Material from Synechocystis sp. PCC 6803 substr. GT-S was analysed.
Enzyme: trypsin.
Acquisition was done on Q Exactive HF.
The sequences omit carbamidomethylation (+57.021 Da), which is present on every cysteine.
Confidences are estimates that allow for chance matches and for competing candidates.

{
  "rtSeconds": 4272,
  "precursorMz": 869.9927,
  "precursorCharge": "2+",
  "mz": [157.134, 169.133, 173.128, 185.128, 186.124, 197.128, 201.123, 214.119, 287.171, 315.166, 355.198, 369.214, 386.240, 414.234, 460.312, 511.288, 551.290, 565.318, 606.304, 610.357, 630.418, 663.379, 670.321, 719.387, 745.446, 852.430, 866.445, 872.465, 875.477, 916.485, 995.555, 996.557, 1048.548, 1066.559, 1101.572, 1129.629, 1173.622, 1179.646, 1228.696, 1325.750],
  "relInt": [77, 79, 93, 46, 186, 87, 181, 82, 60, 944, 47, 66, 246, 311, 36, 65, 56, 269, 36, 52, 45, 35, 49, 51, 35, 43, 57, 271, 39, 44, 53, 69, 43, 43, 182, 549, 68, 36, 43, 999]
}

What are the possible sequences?
SLNVPVPGMVDAVTVLK [0.99]

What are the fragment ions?
int(VP-CO) (169.133), a2 (173.128), int(NV-CO) (186.124), int(VP) (197.128), b2 (201.123), int(NV) (214.119), a3 (287.171), b3 (315.166), a4 (386.240), b4 (414.234), y4 (460.312), b5 (511.288), y11++ (565.318), b6 (610.357), y6 (630.418), y13++ (663.379), y7 (745.446), y11 (1129.629), y12 (1228.696), y13 (1325.750)

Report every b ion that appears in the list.
b2, b3, b4, b5 and b6.

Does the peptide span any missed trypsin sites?
Missed sites: 0.

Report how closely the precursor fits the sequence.
Taking 869.9922 as the calculated m/z, the error equals +0.5 ppm.

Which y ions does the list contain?
y4, y6, y7, y11, y12 and y13.